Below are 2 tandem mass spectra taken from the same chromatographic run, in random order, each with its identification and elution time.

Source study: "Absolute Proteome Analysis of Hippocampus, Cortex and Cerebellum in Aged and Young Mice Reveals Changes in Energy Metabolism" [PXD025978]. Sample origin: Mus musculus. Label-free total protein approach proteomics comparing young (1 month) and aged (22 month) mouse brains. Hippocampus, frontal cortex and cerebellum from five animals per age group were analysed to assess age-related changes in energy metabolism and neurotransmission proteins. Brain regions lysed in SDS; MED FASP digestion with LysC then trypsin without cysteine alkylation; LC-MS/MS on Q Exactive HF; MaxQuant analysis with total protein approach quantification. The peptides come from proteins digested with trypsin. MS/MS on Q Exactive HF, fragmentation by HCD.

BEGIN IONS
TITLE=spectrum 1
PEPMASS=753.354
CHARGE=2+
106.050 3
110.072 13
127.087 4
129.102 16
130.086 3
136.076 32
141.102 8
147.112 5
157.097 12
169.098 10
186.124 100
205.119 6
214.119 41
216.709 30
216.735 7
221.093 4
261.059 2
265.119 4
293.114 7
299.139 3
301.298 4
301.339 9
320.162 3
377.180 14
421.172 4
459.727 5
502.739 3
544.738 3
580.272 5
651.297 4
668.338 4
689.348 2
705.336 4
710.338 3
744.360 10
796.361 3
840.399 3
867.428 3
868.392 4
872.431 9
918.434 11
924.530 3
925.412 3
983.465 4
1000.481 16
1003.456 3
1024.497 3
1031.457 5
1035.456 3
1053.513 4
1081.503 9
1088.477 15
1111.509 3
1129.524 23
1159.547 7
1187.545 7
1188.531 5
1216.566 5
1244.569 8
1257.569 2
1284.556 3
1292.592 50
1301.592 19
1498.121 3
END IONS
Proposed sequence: NVYEQQRYYGVS - almost certain, 99%
Peak identities:
y1+: 106.050
y2+: 205.119
y6+: 744.360
y7+: 872.431
y8+: 1000.481
y9+: 1129.524
y10+: 1292.592
b2+: 214.119
b3+: 377.180
b7+: 918.434
b7++: 459.727
b8+: 1081.503
b9+: 1244.569
b10+: 1301.592
b10++: 651.297
y8-NH3+: 983.465
y9-H2O+: 1111.509
b10-NH3+: 1284.556
a2+: 186.124
a8+: 1053.513
internal-GV-CO: 129.102
internal-GV: 157.097
internal-YG: 221.093
internal-YE-CO: 265.119
internal-YE: 293.114
internal-YGV: 320.162
internal-YEQ: 421.172
Y immonium: 136.076
RT: 46.5 min

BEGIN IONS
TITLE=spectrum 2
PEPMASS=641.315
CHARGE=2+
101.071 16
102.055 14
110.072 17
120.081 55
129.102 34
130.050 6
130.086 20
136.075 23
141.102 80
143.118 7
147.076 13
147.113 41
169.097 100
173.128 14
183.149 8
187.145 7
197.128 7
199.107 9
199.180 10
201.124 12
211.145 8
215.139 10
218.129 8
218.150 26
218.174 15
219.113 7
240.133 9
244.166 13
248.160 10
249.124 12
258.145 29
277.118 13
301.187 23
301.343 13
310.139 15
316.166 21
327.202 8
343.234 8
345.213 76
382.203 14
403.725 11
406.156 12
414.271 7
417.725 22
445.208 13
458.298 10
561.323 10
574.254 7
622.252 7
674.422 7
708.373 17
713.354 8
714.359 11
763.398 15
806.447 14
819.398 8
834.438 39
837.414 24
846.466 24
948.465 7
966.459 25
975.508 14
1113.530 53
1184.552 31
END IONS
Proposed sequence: PAFEEFCLPTK - almost certain, 99%
Peak identities:
y1+: 147.113
y2+: 248.160
y3+: 345.213
y4+: 458.298
y6+: 708.373
y7+: 837.414
y8+: 966.459
y9+: 1113.530
b2+: 169.097
b3+: 316.166
b4+: 445.208
b5+: 574.254
y1-H2O+: 129.102
y1-NH3+: 130.086
y3-H2O+: 327.202
y7-H2O+: 819.398
a2+: 141.102
internal-LP-CO: 183.149
internal-PT: 199.107
internal-LP: 211.145
internal-AF: 219.113
internal-FE-CO: 249.124
internal-FE: 277.118
E immonium: 102.055
F immonium: 120.081
RT: 87.5 min